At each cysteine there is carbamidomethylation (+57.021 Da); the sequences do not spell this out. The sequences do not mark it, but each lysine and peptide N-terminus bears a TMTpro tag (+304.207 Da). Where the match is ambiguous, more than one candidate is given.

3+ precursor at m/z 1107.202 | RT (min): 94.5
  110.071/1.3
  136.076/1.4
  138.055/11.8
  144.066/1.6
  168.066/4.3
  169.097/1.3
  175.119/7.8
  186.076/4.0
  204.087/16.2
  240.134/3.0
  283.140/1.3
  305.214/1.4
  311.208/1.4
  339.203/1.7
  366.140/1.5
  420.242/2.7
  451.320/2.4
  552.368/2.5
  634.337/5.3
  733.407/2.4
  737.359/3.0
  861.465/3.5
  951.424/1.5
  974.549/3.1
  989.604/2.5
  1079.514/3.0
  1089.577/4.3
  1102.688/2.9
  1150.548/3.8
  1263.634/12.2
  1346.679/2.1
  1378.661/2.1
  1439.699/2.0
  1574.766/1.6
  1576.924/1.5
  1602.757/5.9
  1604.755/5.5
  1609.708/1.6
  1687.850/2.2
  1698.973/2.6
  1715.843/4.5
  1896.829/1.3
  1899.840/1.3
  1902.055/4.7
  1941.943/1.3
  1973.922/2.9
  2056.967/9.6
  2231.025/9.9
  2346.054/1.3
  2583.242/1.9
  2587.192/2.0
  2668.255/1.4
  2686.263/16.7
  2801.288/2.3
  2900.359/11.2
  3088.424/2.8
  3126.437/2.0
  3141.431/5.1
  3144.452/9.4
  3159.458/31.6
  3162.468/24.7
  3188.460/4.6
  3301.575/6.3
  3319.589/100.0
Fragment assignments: none
Leading candidate: unknown
Observed mass: 3318.584 Da

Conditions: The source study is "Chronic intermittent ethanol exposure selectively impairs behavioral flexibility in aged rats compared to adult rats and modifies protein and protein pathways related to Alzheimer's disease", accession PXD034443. The analysed material came from Rattus norvegicus. Conditions of this sample: material: hippocampus; time: aged (70 weeks old at start); tmt mix: ethanol gavage and water gavage rats; fraction: 8. Proteins were subjected to digestion with trypsin. Instrument used: Q Exactive HF.